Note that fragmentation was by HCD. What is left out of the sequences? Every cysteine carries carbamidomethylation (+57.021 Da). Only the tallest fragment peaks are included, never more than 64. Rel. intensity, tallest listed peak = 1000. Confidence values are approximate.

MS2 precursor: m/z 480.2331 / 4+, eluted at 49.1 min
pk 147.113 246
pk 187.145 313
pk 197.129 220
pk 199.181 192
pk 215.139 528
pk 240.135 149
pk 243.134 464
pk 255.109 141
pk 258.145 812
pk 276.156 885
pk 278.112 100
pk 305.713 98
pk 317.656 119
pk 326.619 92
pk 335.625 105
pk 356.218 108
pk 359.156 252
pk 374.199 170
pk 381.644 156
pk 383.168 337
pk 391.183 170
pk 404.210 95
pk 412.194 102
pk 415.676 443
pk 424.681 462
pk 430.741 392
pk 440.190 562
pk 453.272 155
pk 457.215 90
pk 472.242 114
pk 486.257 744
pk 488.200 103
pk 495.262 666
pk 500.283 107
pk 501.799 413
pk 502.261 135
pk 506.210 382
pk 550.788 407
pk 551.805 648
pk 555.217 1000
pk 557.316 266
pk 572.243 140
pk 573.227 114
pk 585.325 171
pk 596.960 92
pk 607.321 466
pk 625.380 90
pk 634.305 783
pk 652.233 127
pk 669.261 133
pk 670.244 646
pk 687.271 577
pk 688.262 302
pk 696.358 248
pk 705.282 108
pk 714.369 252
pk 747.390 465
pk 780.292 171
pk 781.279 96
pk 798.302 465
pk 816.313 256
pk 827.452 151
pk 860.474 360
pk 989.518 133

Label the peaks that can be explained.
147.113,y_1 +K
276.156,y_2 +E
391.183,y_3 +D
506.210,y_4 +D
634.305,y_5 +K
317.656,y_5^2
747.390,y_6 +I
374.199,y_6^2
860.474,y_7 +L
430.741,y_7^2
989.518,y_8 +E
495.262,y_8^2
551.805,y_9^2 +L
596.960,y_15^3
573.227,b_5
688.262,b_6 +D
816.313,b_7 +Q
258.145,y_2-H2O
488.200,y_4-H2O
486.257,y_8-H2O^2
607.321,y_10-NH3^2
383.168,b_3-H2O
440.190,b_4-H2O
555.217,b_5-H2O
278.112,b_5-H2O^2
670.244,b_6-H2O
335.625,b_6-H2O^2
798.302,b_7-H2O
215.139,int LE-CO
243.134,int LE
356.218,int LEL
359.156,int KDD
472.242,int IKDD

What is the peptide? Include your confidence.
EDRGDDQLELIKDDEK
ID confidence: 0.99
Alternatives: none in contention

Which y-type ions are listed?
y1, y2, y3, y4, y5, y6, y7, y8, y9 and y15.

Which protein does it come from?
Heterogeneous nuclear ribonucleoproteins C1/C2 (HNRNPC, P07910), residues 273 to 288.

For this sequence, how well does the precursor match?
Calculated m/z: 480.2314; error: +3.6 ppm.

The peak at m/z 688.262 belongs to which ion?
m/z 688.262 represents b_6, namely the first 6 residues (EDRGDD), charge 1+.